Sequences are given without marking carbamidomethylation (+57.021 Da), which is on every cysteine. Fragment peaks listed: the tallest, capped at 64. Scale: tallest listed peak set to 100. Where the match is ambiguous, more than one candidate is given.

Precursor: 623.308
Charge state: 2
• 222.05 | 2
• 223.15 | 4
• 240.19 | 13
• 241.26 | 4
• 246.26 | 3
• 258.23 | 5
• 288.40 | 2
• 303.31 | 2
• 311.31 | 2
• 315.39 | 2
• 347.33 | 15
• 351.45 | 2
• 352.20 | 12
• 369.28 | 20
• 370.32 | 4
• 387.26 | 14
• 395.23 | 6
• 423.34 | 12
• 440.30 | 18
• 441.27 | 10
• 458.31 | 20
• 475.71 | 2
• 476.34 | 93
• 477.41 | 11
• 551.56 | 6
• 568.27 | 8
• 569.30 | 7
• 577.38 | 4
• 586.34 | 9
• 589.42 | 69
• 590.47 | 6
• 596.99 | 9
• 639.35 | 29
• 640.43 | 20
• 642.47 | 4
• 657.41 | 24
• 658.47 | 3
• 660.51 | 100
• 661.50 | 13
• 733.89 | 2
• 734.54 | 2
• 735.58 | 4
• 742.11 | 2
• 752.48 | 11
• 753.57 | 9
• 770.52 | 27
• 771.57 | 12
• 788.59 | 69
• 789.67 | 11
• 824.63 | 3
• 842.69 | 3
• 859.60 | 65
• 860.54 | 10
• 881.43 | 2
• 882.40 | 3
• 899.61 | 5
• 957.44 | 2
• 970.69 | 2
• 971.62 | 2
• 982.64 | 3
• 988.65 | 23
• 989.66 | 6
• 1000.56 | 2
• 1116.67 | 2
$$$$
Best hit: [Acetyl]-TNEAQAIETAR
Conf.: 0.65
Neutral mass: 1244.601 Da
Matched peaks: 240.19 b2-H2O | 246.26 y2 | 258.23 b2 | 347.33 y3 | 369.28 b3-H2O | 387.26 b3 | 440.30 b4-H2O | 458.31 b4 | 476.34 y4 | 477.41 y4 isotope | 568.27 b5-H2O | 586.34 b5 | 589.42 y5 | 590.47 y5 isotope | 639.35 b6-H2O | 642.47 y6-H2O | 657.41 b6 | 658.47 b6 isotope | 660.51 y6 | 661.50 y6 isotope | 752.48 b7-H2O | 770.52 b7 | 788.59 y7 | 789.67 y7 isotope | 859.60 y8 | 860.54 y8 isotope | 882.40 b8-NH3 | 899.61 b8 | 970.69 y9-H2O | 971.62 y9-NH3 | 982.64 b9-H2O | 988.65 y9 | 989.66 y9 isotope | 1000.56 b9

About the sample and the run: Sample from Homo sapiens. Sample details: strain: MDA-MB-231; material: cells; extract: avidin pulldown of biotinylated proteins. The protein sample was treated with trypsin for digestion. The instrument used was LTQ Orbitrap Velos. Fragment tolerance: 0.5 m/z.